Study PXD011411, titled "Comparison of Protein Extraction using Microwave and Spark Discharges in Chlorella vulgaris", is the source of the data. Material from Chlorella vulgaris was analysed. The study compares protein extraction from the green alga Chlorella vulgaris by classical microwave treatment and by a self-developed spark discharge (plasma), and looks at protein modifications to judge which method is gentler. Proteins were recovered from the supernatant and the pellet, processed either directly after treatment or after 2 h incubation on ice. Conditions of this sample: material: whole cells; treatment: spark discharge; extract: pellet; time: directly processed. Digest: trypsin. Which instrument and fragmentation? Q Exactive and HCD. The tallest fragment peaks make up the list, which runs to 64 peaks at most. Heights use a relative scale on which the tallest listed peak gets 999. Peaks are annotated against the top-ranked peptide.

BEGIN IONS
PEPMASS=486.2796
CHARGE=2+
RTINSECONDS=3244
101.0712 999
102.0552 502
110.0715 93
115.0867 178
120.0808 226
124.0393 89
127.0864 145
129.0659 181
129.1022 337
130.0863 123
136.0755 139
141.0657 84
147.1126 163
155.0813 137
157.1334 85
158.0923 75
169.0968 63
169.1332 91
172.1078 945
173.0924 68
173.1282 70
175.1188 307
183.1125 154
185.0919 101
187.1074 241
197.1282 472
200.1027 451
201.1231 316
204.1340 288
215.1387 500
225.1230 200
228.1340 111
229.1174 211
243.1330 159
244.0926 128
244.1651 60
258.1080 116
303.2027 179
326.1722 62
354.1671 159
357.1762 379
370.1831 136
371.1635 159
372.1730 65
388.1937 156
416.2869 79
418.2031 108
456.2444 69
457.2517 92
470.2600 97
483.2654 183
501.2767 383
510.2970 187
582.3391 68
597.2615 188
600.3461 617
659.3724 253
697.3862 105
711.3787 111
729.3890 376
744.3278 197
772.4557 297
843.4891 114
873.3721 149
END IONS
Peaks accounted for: y1 = 147.1126; y2 = 204.1340; y3 = 303.2027; y4 = 416.2869; y6 = 659.3724; y7 = 772.4557; y8 = 843.4891; b1 = 129.0659; b2 = 200.1027; y1-18 = 129.1022; y1-17 = 130.0863; y2-17 = 187.1074; a1 = 101.0712; a2 = 172.1078; internal INE = 357.1762; internal NELV = 456.2444; internal INEL = 470.2600; imm E = 102.0552
Match: [+57.0215]-AAINELVGK - 0.85
Modifications: carbamidomethylation on the N-terminus; Formula: C42H74N12O14; Intensity explained: 42%; Bond coverage: 7 of 8; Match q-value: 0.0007; From protein: 40S ribosomal protein S25 (D9Q98_002564, A0A9D4TU23); Location: 78-86; Neutral mass: 970.545 Da; Residues the ladder does not order: N4-E5